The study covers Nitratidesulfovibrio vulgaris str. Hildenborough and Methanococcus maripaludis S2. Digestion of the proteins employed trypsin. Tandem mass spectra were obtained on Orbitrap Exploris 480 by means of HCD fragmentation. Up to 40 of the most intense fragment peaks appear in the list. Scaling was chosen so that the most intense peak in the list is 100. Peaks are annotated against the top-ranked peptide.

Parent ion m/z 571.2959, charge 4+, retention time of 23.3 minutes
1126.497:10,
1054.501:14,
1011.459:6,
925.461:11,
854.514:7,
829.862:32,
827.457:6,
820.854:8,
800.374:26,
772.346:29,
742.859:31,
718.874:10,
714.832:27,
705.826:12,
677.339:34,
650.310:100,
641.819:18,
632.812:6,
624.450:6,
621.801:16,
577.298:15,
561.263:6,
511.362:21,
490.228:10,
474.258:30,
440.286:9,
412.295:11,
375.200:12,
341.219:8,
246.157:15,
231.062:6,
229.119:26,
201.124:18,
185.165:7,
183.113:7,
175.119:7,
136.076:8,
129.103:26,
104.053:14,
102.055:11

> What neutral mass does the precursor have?
First m/z − 1.00728, then × 4: 2281.154 Da.

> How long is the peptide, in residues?
Its length is 21 residues.

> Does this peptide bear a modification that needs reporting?
No, nothing to report.

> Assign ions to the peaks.
175.12 -> y(1); 246.16 -> y(2); 375.20 -> y(3); 490.23 -> y(4); 561.26 -> y(5); 621.80 -> y(11)^2+; 650.31 -> y(12)^2+; 714.83 -> y(13)^2+; 772.35 -> y(14)^2+; 829.86 -> y(15)^2+; 412.30 -> b(4); 511.36 -> b(5); 624.45 -> b(6); 854.51 -> b(8); 705.83 -> y(13)-H2O^2+; 820.85 -> y(15)-H2O^2+; 201.12 -> ID-CO internal; 229.12 -> ID internal; 231.06 -> DD internal; 102.06 -> immonium E; 136.08 -> immonium Y

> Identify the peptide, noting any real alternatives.
VKAIVIDDEGGTRFGYADEAR
Conf.: very high
Close rivals: nothing close

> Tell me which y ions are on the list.
y1, y2, y3, y4, y5, y11, y12, y13, y14 and y15.